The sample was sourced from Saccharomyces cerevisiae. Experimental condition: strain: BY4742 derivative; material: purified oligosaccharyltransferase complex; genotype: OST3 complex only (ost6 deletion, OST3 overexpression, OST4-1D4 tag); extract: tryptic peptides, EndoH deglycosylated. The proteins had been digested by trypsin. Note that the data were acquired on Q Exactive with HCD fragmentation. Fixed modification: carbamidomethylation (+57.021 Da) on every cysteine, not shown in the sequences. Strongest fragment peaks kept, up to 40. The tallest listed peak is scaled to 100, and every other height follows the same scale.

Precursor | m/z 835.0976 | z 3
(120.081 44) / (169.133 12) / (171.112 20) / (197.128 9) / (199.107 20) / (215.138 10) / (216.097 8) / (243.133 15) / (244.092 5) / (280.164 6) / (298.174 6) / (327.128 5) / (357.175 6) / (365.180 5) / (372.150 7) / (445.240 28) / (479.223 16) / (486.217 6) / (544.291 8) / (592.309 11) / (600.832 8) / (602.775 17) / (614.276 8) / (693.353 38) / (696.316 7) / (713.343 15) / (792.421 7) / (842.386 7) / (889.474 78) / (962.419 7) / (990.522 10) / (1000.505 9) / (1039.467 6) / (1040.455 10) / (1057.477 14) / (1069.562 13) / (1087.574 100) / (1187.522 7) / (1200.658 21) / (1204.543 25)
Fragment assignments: 365.18 is y2, 479.22 is y3, 592.31 is y4, 693.35 is y5, 792.42 is y6, 889.47 is y7, 445.24 is y7++, 990.52 is y8, 1087.57 is y9, 544.29 is y9++, 1200.66 is y10, 600.83 is y10++, 243.13 is b2, 357.18 is b3, 486.22 is b4, 614.28 is b5, 713.34 is b6, 842.39 is b7, 1057.48 is b9, 1204.54 is b10, 1069.56 is y9-H2O, 696.32 is b6-NH3, 1039.47 is b9-H2O, 1040.46 is b9-NH3, 1187.52 is b10-NH3, 215.14 is a2, 169.13 is internal-PV-CO, 171.11 is internal-PT-CO, 197.13 is internal-PV, 199.11 is internal-PT, 216.10 is internal-TN, 244.09 is internal-EN, 280.16 is internal-TPV-H2O, 298.17 is internal-TPV, 372.15 is internal-NEQ, 120.08 is Imm-F
Best match: IENEQVETNFVLPTPVTLNW[Dioxidation]K [0.90]
Formula: C113H175N27O37 | Intensity explained: 94% | From protein: Phosphatidylethanolamine N-methyltransferase (CHO2, P05374) | Taxon: Saccharomyces cerevisiae | Stretches of unproven order: I1-E2, T8-N9, W20-K21